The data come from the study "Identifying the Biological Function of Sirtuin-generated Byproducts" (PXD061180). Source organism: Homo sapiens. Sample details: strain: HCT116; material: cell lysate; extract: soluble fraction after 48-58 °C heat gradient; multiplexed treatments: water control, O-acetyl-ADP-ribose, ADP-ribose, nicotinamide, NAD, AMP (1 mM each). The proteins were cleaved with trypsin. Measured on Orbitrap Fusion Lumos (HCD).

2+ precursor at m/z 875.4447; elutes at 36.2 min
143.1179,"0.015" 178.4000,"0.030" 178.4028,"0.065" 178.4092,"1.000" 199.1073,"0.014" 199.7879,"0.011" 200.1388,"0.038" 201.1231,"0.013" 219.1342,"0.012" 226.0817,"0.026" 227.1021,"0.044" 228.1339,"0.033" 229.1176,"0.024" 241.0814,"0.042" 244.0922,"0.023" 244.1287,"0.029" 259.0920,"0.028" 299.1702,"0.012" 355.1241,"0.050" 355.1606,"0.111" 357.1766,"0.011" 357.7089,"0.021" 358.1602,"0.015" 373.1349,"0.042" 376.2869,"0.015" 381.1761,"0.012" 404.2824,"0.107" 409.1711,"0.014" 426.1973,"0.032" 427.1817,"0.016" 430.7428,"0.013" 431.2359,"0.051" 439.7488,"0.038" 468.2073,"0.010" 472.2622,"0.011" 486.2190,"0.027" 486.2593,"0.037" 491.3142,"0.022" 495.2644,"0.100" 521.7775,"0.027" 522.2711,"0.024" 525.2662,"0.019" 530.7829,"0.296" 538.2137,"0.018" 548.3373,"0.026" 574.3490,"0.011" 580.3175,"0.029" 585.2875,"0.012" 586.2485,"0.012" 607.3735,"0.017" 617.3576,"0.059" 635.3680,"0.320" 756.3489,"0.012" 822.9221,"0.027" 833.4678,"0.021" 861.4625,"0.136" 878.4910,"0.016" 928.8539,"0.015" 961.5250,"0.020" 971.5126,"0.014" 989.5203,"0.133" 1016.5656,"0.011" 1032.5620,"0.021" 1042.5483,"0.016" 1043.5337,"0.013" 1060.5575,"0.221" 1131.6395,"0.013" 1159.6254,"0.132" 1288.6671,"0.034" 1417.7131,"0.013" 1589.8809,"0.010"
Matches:
#1 [TMTpro]-VSGSPEQAVEENLS (very strong, 99%)
PTMs: a TMTpro tag on the N-terminus
Elemental formula: C67[13C]7H121N17[15N]2O29
Calculated monoisotopic mass: 1748.8753 Da
Explained intensity: 42%
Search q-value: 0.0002
Neutral mass: 1748.875 Da
Termini: one end was not made by the enzyme
Identified fragments: 635.3680 is b4, 1060.5575 is b8, 861.4625 is b6, 989.5203 is b7, 1159.6254 is b9, 355.1606 is int. PEQ, 404.2824 is b1, 617.3576 is b4-H2O, 355.1241 is int. EEN-H2O, 373.1349 is int. EEN, 1288.6671 is b10, 426.1973 is int. PEQA, 486.2190 is int. EENL, 548.3373 is b3, 491.3142 is b2, 1032.5620 is a8, 833.4678 is a6, 961.5250 is a7, 525.2662 is int. PEQAV, 607.3735 is a4, 1042.5483 is b8-H2O, 358.1602 is int. VEE, 376.2869 is a1, 971.5126 is b7-H2O, 1417.7131 is b11, 201.1231 is y2-H2O, 1043.5337 is b8-NH3, 219.1342 is y2, 299.1702 is int. QAV, 357.1766 is int. ENL